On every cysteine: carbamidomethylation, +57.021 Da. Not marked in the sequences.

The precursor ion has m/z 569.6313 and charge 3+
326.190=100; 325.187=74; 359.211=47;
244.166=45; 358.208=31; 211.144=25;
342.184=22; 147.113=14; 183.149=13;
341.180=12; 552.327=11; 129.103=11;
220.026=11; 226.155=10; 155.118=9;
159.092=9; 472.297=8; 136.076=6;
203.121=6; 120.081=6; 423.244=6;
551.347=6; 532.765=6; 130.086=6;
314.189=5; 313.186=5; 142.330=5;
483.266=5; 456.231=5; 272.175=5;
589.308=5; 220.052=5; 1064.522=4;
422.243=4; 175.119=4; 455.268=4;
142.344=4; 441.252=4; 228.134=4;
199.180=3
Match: VMWLIN[Deamidated]GHTVVHGSR (confidence 50%); none of these (confidence 50%)
Precursor neutral mass: 1705.872 Da
What each peak is: Imm-W at 159.092, a2 at 203.121, y10++ at 532.765, y4 at 456.231, y11++ at 589.308, y10 at 1064.522, y1 at 175.119

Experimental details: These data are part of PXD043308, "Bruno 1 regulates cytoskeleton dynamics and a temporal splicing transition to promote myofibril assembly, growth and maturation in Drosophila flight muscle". The analysed material came from Drosophila melanogaster. Sample details: material: flight muscle. The digest was prepared with trypsin. Fragment spectra were generated by HCD and measured on Q Exactive HF.